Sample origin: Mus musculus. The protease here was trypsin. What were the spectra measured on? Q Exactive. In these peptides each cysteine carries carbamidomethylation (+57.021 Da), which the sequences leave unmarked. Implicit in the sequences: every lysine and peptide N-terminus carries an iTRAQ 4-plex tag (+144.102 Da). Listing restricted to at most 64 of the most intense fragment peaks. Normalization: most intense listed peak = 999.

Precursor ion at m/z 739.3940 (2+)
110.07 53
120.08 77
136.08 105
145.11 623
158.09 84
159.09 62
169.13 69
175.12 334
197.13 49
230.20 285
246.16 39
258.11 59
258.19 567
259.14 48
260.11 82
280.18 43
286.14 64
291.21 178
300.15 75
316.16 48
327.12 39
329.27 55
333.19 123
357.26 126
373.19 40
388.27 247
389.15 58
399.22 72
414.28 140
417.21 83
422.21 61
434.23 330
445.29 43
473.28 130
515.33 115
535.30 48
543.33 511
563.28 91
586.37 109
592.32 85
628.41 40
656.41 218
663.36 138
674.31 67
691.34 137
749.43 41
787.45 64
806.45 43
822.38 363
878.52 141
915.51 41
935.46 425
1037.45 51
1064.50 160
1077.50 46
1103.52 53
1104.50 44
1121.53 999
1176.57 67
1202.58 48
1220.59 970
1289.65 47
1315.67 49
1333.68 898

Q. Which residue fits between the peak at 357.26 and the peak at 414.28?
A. The gap amounts to 57.02; the matching residue is glycine (G) at residue mass 57.02.

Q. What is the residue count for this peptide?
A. Its length is 12 residues.

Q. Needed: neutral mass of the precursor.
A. Subtract 1.00728 from the m/z and multiply the result by 2: 1476.773 Da.

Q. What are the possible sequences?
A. LVGEIMQETGTR (99%)

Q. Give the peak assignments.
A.
* 175.12 = y1 +R
* 333.19 = y3 +GT
* 434.23 = y4 +T
* 563.28 = y5 +E
* 691.34 = y6 +Q
* 822.38 = y7 +M
* 935.46 = y8 +I
* 1064.50 = y9 +E
* 1121.53 = y10 +G
* 1220.59 = y11 +V
* 258.19 = b1 +L
* 357.26 = b2 +V
* 414.28 = b3 +G
* 543.33 = b4 +E
* 656.41 = b5 +I
* 787.45 = b6 +M
* 915.51 = b7 +Q
* 158.09 = y1-NH3
* 259.14 = y2-NH3
* 316.16 = y3-NH3
* 417.21 = y4-NH3
* 674.31 = y6-NH3
* 1103.52 = y10-H2O
* 1104.50 = y10-NH3
* 1202.58 = y11-H2O
* 230.20 = a1
* 329.27 = a2
* 515.33 = a4
* 628.41 = a5
* 258.11 = internal-QE
* 260.11 = internal-MQ
* 286.14 = internal-VGE
* 300.15 = internal-GEI
* 373.19 = internal-IMQ
* 389.15 = internal-MQE
* 399.22 = internal-VGEI
* 145.11 = tag ion

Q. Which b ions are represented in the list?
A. b1, b2, b3, b4, b5, b6 and b7.

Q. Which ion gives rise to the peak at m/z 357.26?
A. The peak at m/z 357.26 is the ion b2, which here means the first 2 residues (LV), charge 1+.